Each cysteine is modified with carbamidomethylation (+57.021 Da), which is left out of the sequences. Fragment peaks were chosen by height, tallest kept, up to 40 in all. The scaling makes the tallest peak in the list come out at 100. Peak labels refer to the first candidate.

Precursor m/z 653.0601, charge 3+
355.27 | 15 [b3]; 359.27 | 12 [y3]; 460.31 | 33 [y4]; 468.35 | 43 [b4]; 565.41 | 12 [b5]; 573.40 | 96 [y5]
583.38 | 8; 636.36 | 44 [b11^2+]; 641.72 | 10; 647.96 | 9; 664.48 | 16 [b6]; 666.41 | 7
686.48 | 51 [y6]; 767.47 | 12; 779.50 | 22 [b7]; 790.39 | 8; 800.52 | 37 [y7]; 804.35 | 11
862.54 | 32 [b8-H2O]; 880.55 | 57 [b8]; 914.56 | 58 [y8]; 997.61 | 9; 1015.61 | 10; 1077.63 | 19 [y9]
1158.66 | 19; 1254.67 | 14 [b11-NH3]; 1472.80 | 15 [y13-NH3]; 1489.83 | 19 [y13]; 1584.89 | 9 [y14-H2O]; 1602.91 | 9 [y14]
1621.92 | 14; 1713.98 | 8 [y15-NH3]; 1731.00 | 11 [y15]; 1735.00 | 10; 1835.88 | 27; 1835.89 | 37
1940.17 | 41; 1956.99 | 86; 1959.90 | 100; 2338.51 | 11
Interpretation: LLKIPVDTYNNILTVLK (confidence 0.99)
Formula: C92H157N21O25; Share of listed intensity explained: 60%; Cleavages seen: 13 of 16; From protein: Vacuolar protein sorting-associated protein 35 (VPS35, Q96QK1); Measured neutral mass: 1956.158 Da; Order not fixed by the main ion series: V15-K17

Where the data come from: Organism: Homo sapiens. Recorded for this sample: strain: Caco-2; material: cells. Proteins were subjected to digestion with trypsin. These spectra were measured on Q Exactive. The peak lists were processed by MaxQuant, which moves fragments of known charge to their 1+ m/z.